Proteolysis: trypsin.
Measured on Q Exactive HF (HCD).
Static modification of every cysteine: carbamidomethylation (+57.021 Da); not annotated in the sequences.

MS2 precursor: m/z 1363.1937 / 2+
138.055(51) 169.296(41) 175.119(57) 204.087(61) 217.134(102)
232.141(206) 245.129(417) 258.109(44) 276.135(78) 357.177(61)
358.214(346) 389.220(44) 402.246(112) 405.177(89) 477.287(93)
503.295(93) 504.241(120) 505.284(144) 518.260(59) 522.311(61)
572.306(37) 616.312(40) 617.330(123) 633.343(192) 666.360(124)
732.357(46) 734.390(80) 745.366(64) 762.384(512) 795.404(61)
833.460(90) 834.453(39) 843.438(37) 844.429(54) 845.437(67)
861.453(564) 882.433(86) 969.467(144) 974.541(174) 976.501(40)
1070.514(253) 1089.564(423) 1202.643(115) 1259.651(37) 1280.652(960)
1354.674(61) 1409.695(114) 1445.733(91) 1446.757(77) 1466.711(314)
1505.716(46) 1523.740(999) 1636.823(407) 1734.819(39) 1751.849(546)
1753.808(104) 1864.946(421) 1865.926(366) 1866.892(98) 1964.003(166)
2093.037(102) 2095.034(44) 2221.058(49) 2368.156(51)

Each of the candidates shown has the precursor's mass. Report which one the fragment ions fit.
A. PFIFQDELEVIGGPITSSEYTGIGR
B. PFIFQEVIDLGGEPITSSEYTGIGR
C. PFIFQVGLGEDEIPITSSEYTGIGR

B (PFIFQEVIDLGGEPITSSEYTGIGR). Counting the matched b and y ions gives 18 for A, 29 for B and 18 for C.

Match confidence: near certain, 99%
Explained peaks: y15 = 1523.740, y12 = 1280.652, b7 = 861.453, y17 = 1751.849, b6 = 762.384, b9 = 1089.564, y18 = 1864.946, b2 = 245.129, y16 = 1636.823, b3 = 358.214, y14 = 1466.711, y10 = 1070.514, y2 = 232.141, b5 = 633.343, b8 = 974.541, y19 = 1964.003, y9 = 969.467, b4 = 505.284, y6 = 666.360, b10 = 1202.643, y13 = 1409.695, y4 = 402.246, y20 = 2093.037, a2 = 217.134, y5 = 503.295, a4 = 477.287, b13 = 1445.733, a7 = 833.460, internal FQE = 405.177, y8 = 882.433, a6 = 734.390, internal FQ = 276.135, y7 = 795.404, internal QEV = 357.177, precursor-NH3++ = 1354.674, internal IFQE = 518.260, y1 = 175.119, b7-NH3 = 844.429, y22 = 2368.156, y15-H2O = 1505.716, internal QE = 258.109, internal IFQ = 389.220, b5-NH3 = 616.312, y17-NH3 = 1734.819, b7-H2O = 843.438